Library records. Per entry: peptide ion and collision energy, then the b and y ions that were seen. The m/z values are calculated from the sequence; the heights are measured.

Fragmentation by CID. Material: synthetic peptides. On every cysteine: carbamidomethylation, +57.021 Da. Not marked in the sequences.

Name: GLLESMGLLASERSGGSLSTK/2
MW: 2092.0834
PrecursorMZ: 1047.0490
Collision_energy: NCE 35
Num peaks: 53
335.193 7 y3
413.239 9 b4
448.277 6 y4
500.271 7 b5
511.267 4 y10++
535.309 6 y5
554.783 5 y11++
590.302 11 y12++
592.330 8 y6
631.312 9 b6
646.844 2 y13++
649.352 14 y7
679.361 5 b13++
688.333 9 b7
703.386 7 y14++
722.877 8 b14++
731.897 15 y15++
736.384 21 y8
751.388 4 b15++
779.898 6 b16++
797.417 22 y16++
801.417 19 b8
823.414 7 b17++
840.933 67 y17++
879.956 7 b18++
892.485 47 y9
905.454 59 y18++
914.502 24 b9
923.472 7 b19++
961.996 60 y19++
973.996 16 b20++
985.539 24 b10
1018.538 12 y20++
1021.527 25 y10
1072.571 6 b11
1108.559 92 y11
1179.596 100 y12
1201.613 5 b12
1292.680 74 y13
1357.714 30 b13
1405.765 17 y14
1444.746 21 b14
1462.786 61 y15
1501.768 9 b15
1558.789 11 b16
1593.827 16 y16
1645.821 9 b17
1680.859 15 y17
1758.906 21 b18
1809.901 3 y18
1845.938 14 b19
1922.985 2 y19
1946.985 7 b20

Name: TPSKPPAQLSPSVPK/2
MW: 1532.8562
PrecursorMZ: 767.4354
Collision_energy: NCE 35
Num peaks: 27
244.166 5 y2
286.140 2 b3
414.235 14 b4
512.295 3 y10++
527.319 6 y5
560.822 22 y11++
596.322 2 b12++
608.340 1 b6
614.351 4 y6
624.869 10 y12++
645.856 3 b13++
668.385 20 y13++
679.377 17 b7
694.383 2 b14++
716.912 6 y14++
727.435 7 y7
807.436 2 b8
855.493 1 y8
920.520 4 b9
926.531 2 y9
1007.552 5 b10
1023.583 7 y10
1120.636 100 y11
1248.731 2 y12
1290.705 19 b13
1335.763 2 y13
1387.758 2 b14

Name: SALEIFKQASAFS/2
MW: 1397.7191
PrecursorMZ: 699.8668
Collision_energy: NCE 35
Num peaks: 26
253.118 18 y2
272.160 2 b3
324.155 3 y3
401.203 6 b4
411.187 10 y4
482.225 3 y5
494.777 2 b9++
499.769 1 y9++
514.287 12 b5
538.293 11 b10++
564.290 2 y10++
573.811 53 b11++
610.283 9 y6
620.832 7 y11++
647.346 100 b12++
656.351 7 y12++
661.356 16 b6
738.378 12 y7
789.451 5 b7
885.446 21 y8
917.509 6 b8
988.546 34 b9
998.531 7 y9
1075.578 15 b10
1127.573 2 y10
1146.615 54 b11

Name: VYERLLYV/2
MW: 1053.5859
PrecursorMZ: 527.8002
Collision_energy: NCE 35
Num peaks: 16
263.139 6 b2
281.150 65 y2
387.729 3 b6++
392.182 2 b3
394.234 3 y3
396.734 1 y6++
469.261 70 b7++
478.266 12 y7++
507.318 2 y4
548.283 4 b4
661.367 6 b5
663.419 3 y5
774.451 100 b6
792.461 19 y6
937.514 27 b7
955.525 3 y7

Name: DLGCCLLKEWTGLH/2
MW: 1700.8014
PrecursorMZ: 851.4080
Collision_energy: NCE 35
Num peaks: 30
269.161 3 y2
286.140 2 b3
326.182 10 y3
427.230 14 y4
446.170 3 b4
548.811 2 y9++
606.201 4 b5
613.309 25 y5
628.826 8 y10++
688.820 4 b11++
708.842 13 y11++
717.331 8 b12++
719.285 16 b6
737.352 56 y12++
742.352 32 y6
773.873 2 b13++
793.895 100 y13++
832.369 25 b7
870.447 44 y7
960.464 6 b8
983.531 35 y8
1089.507 23 b9
1096.615 16 y9
1256.646 14 y10
1275.586 14 b10
1376.634 10 b11
1416.676 2 y11
1433.655 8 b12
1473.698 4 y12
1546.739 47 b13

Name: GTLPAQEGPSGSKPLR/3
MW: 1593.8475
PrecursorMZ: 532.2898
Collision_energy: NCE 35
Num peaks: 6
449.759 4 y9++
514.280 3 y10++
578.309 2 y11++
613.828 3 y12++
662.354 100 y13++
718.896 7 y14++

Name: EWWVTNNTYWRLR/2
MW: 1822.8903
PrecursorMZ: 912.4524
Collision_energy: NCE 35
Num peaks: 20
288.203 4 y2
316.129 4 b2
444.304 2 y3
502.208 4 b3
561.794 1 y8++
601.277 3 b4
612.318 3 y9++
630.383 2 y4
661.852 5 y10++
754.891 12 y11++
793.447 4 y5
816.367 1 b6
847.931 100 y12++
894.494 29 y6
1008.537 3 y7
1122.580 2 y8
1223.628 3 y9
1322.696 3 y10
1536.702 4 b11
1649.786 8 b12

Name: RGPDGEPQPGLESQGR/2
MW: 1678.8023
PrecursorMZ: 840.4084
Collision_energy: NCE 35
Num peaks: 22
311.183 2 b3
426.210 65 b4
447.231 11 y4
483.231 2 b5
576.274 2 y5
612.274 28 b6
689.358 2 y6
709.326 1 b7
746.379 2 y7
753.353 1 b15++
762.358 3 y15++
843.432 2 y8
1068.543 42 y10
1104.543 4 b11
1197.586 1 y11
1233.586 12 b12
1254.607 100 y12
1320.618 1 b13
1448.676 1 b14
1466.687 1 y14
1505.698 2 b15
1523.708 5 y15

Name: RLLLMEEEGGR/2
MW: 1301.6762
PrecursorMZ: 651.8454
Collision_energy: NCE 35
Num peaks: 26
232.140 1 y2
270.192 3 b2
289.162 71 y3
314.204 3 b5++
338.648 3 y6++
383.277 11 b3
404.169 11 y7++
418.204 67 y4
443.247 3 b7++
496.361 24 b4
517.253 9 y9++
536.279 3 b9++
547.247 54 y5
564.790 11 b10++
573.795 7 y10++
627.401 38 b5
676.290 15 y6
756.444 72 b6
807.330 28 y7
885.486 100 b7
920.414 32 y8
1014.529 95 b8
1033.498 29 y9
1071.550 12 b9
1128.572 28 b10
1146.582 67 y10

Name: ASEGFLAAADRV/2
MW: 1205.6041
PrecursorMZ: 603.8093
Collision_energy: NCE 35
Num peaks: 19
274.187 13 y2
288.119 2 b3
345.140 2 b4
389.214 18 y3
460.251 35 y4
492.209 11 b5
524.775 12 y10++
531.289 64 y5
545.270 100 b11++
568.291 4 y11++
676.330 20 b7
715.410 43 y7
747.367 14 b8
818.404 10 b9
862.478 8 y8
919.500 14 y9
933.431 4 b10
1048.542 2 y10
1089.532 3 b11

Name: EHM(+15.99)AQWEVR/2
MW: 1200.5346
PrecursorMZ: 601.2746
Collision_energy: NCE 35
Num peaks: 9
267.109 20 b2
274.187 60 y2
403.230 40 y3
536.753 40 y8++
589.309 60 y4
717.368 40 y5
788.405 80 y6
928.362 20 b7
935.440 100 y7

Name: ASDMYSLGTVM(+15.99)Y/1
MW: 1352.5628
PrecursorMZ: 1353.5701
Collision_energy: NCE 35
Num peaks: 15
405.144 8 b4
428.185 4 y3
529.233 8 y4
568.207 62 b5
586.254 33 y5
655.239 4 b6
699.338 83 y6
768.323 83 b7
786.370 96 y7
825.345 33 b8
926.392 54 b9
949.434 25 y8
1025.461 100 b10
1080.474 8 y9
1172.496 83 b11

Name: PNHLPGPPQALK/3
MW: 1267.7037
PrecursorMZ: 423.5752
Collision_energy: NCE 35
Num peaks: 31
130.602 5 y2++
147.113 9 y1
166.121 2 y3++
175.085 4 b3++
212.103 1 b2
231.627 4 b4++
260.197 4 y2
278.676 3 y5++
280.153 5 b5++
308.664 11 b6++
327.203 27 y6++
331.234 7 y3
349.162 19 b3
357.190 20 b7++
404.240 100 y8++
405.716 52 b8++
459.293 3 y4
460.782 7 y9++
462.246 24 b4
469.746 3 b9++
505.264 10 b10++
529.311 26 y10++
556.345 35 y5
559.299 5 b5
561.806 26 b11++
586.333 7 y11++
616.320 16 b6
653.398 11 y6
710.420 7 y7
713.373 1 b7
807.472 10 y8